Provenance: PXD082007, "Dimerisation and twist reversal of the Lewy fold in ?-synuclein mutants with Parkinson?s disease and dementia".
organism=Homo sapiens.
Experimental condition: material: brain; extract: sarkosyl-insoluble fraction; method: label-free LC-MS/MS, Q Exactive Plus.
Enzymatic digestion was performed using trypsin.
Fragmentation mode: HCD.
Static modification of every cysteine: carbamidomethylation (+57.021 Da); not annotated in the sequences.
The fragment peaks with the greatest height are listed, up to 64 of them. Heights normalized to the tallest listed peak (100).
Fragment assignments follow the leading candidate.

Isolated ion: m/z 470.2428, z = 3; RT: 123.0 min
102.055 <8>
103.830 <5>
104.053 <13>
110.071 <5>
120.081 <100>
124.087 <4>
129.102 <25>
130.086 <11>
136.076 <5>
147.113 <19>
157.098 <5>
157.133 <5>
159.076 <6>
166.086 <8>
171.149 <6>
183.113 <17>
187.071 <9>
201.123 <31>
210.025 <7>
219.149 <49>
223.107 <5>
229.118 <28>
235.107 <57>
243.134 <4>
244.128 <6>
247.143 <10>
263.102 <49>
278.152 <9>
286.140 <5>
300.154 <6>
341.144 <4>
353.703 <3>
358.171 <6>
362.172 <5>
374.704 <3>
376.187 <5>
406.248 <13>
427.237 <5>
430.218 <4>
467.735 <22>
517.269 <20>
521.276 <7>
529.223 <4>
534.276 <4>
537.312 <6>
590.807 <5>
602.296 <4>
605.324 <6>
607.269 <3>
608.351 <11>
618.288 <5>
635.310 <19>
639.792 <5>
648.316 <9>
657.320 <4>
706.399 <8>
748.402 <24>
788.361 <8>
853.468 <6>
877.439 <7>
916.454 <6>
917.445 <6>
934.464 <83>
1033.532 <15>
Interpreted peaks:
147.113  y1 +K
278.152  y2 +M
406.248  y3 +K
521.276  y4 +D
748.402  y6 +LN
374.704  y6 2+
877.439  y7 +E
934.464  y8 +G
467.735  y8 2+
1033.532  y9 +V
517.269  y9 2+
590.807  y10 2+ +F
648.316  y11 2+ +D
229.118  b2 +ID
376.187  b3 +F
129.102  y1-H2O
130.086  y1-NH3
618.288  y5-NH3
430.218  y7-H2O 2+
916.454  y8-H2O
917.445  y8-NH3
358.171  b3-H2O
201.123  a2
157.098  int(VG)
159.076  int(GE-CO)
187.071  int(GE)
219.149  int(FV-CO)
235.107  int(DF-CO)
243.134  int(EL)
244.128  int(DK)
247.143  int(FV)
263.102  int(DF)
286.140  int(VGE)
300.154  int(GEL)
362.172  int(DFV)
102.055  imm(E)
104.053  imm(M)
120.081  imm(F)
Leading candidate: IDFVGELNDKMK
Estimated probability: 0.99
PTMs: none
Molecular formula: C62H101N15O20S
Matched intensity: 81%
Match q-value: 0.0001
Precursor neutral mass: 1407.707 Da
Order taken from the database: L7-N8